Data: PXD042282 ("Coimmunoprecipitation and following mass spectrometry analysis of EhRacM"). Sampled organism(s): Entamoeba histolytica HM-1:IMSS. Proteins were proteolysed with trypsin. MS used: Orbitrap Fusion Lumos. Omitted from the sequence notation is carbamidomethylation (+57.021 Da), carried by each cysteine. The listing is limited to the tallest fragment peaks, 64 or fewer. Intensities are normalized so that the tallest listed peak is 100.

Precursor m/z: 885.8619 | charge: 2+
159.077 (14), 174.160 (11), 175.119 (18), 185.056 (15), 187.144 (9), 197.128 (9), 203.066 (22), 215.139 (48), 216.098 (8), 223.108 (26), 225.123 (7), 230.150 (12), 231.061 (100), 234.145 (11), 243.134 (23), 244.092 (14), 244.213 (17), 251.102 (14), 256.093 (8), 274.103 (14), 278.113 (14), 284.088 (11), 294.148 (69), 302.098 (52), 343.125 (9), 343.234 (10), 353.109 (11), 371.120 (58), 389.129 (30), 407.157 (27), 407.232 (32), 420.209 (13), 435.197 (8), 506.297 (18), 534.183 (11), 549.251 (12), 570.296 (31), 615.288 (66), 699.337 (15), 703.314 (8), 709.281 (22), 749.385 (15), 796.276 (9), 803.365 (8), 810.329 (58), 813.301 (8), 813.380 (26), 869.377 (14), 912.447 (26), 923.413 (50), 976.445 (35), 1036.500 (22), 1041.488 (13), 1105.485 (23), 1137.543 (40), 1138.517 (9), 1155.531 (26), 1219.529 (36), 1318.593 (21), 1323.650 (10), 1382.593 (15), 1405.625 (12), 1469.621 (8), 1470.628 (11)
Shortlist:
1. DDASYNEYNEYIM[Oxidation]K, confident, 99%
Calculated monoisotopic mass: 1769.7090 Da; Precursor mass error: +0.1 ppm; Backbone bonds with an ion: 11 of 13; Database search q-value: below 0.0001; From protein: Uncharacterized protein (EHI_015230, C4M0W1); Location: 391-404; Protein's organism: Entamoeba histolytica; Neutral mass: 1769.709 Da; Residues the ladder does not order: M13-K14
Explained peaks: AS internal 159.08; a2 203.07; NE-CO internal 216.10; SY-CO internal 223.11; y2-CH4SO 230.15; b2 231.06; NE internal 244.09; SY internal 251.10; a3 274.10; YN internal 278.11; b3-H2O 284.09; y2 294.15; b3 302.10; y3-CH4SO 343.23; b4-H2O 371.12; b4 389.13; YNE internal 407.16; y3 407.23; y4-CH4SO 506.30; b5-H2O 534.18; y4 570.30; y5 699.34; y6-CH4SO 749.39; y6 813.38; y7-CH4SO 912.45; y7 976.45; y8-CH4SO 1041.49; y8 1105.49; y9-CH4SO 1155.53; y9 1219.53; y10-CH4SO 1318.59; y10 1382.59; y11-CH4SO 1405.63; y11 1469.62; y11 13C 1470.63